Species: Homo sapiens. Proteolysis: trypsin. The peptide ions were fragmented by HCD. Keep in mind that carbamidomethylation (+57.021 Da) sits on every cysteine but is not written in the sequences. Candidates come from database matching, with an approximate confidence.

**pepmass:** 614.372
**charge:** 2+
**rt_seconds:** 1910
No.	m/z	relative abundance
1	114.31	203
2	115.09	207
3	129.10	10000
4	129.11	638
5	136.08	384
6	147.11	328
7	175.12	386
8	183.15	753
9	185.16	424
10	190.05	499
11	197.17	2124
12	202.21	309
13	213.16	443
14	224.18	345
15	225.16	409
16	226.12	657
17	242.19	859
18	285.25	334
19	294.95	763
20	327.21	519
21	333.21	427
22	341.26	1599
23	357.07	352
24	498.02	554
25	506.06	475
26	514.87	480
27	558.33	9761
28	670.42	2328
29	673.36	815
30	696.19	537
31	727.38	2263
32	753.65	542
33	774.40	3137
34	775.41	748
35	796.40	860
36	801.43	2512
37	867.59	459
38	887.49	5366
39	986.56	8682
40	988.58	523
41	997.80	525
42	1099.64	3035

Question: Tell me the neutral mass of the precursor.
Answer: The expression (m/z − 1.00728) × 2 evaluates to 1226.729 Da.

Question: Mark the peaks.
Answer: y1 = 147.11, y3 = 333.21, y5 = 558.33, y6 = 673.36, y7 = 774.40, y8 = 887.49, y9 = 986.56, y10 = 1099.64, b2 = 242.19, b3 = 341.26, b6 = 670.42, y1-H2O = 129.10, b2-H2O = 224.18, b2-NH3 = 225.16, internal IV-CO = 185.16, internal IV = 213.16, internal PQ = 226.12

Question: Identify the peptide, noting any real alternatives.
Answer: KIVLTDPQSVK
Reliability: 99%
Other contenders: none found

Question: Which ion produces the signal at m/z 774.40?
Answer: m/z 774.40: y7, the last 7 residues (TDPQSVK), charge 1+.

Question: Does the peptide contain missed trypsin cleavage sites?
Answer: 1, after K1.